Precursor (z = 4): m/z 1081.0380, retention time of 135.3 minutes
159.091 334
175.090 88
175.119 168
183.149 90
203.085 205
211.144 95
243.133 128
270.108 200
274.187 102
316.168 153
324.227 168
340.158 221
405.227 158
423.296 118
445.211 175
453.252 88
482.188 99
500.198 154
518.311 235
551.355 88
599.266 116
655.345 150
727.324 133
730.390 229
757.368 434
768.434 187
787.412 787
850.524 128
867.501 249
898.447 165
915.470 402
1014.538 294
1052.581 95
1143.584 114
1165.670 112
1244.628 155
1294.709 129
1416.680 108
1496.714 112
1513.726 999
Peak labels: 175.119 y1 | 274.187 y2 | 405.227 y3 | 518.311 y4 | 730.390 y6 | 787.412 y7 | 915.470 y8 | 1014.538 y9 | 1143.584 y10 | 1244.628 y11 | 1416.680 y13 | 1513.726 y14 | 757.368 y14^2 | 203.085 b2 | 316.168 b3 | 445.211 b4 | 655.345 b6 | 768.434 b7 | 867.501 b8 | 1052.581 b10 | 1165.670 b11 | 1294.709 b12 | 898.447 y8-17 | 1496.714 y14-17 | 175.090 a2 | 183.149 int. PI-28 | 211.144 int. PI | 243.133 int. LE | 270.108 int. PGD | 324.227 int. PIL | 423.296 int. PILV | 500.198 int. PGDTE | 551.355 int. PILVQ | 599.266 int. PGDTEV | 159.091 immonium W
Likeliest peptide: AMLEPILVQGIEPGGQLTTTTEVENWPGDTEVQGPDLMVR, 0.99
Mods: none; Mass error: -1.5 ppm; Cleavages seen: 21 of 39; From protein: Thioredoxin reductase (trxB, Q5LUZ9); Protein positions: 28-67; Residues whose order the peaks leave open: A1-M2, P5-I6, Q9-G10, P13-W26, G28-D29, P35-D36

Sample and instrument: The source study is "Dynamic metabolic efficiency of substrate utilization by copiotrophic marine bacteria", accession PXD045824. The study covers Alteromonas macleodii and Ruegeria pomeroyi DSS-3. Experimental condition: strain: DSS-3; material: cells; medium: acetate. Protein cleavage by trypsin. Spectra from Orbitrap Fusion.